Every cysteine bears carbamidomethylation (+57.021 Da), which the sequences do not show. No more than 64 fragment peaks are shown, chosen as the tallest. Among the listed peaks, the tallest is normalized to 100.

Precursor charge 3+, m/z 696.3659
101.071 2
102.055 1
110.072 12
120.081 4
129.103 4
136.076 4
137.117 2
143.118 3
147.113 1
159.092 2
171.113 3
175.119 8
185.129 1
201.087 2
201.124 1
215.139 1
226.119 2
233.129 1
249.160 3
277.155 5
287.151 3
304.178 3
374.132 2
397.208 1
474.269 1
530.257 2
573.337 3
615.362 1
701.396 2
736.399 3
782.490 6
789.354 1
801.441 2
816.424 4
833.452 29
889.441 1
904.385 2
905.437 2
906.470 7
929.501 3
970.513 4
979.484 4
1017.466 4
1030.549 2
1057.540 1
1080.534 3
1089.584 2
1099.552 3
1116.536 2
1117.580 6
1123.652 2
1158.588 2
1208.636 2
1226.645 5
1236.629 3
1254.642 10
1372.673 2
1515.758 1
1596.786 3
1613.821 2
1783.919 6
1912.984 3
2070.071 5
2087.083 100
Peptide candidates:
1) FRPLTWQTSHPYVLADR [0.99]
Monoisotopic mass: 2086.0748 Da; Precursor error: +0.5 ppm; Source protein: BMS1, ribosome biosis factor (BMS1, A0A8V0YGR9); Position in protein: 244-260; Stretches of unproven order: F1-R2, P3-T5, L14-D16
Matched peaks:
y1	175.119
y4	474.269
y5	573.337
y6	736.399
y7	833.452
y8	970.513
y9	1057.540
y10	1158.588
y15	1783.919
b2	304.178
b5	615.362
b6	801.441
b7	929.501
b8	1030.549
b9	1117.580
b10	1254.642
b13	1613.821
b16	1912.984
y7-NH3	816.424
b2-NH3	287.151
b10-H2O	1236.629
b13-NH3	1596.786
a9	1089.584
a10	1226.645
parent	2087.083
immonium Q	101.071
immonium H	110.072
immonium F	120.081
immonium Y	136.076
immonium W	159.092

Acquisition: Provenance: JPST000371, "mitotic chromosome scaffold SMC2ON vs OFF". Taxon: Gallus gallus. Mitotic chromosome scaffolds isolated from SILAC-labelled cells with SMC2 on or off, mixed, digested and analysed by LC-MS/MS with HCD on an LTQ Orbitrap Velos. Recorded for this sample: material: mitotic chromosome scaffold; silac mix: SMC2 on versus SMC2 off. The sample was digested using trypsin. Mass spectrometer used: LTQ Orbitrap Velos.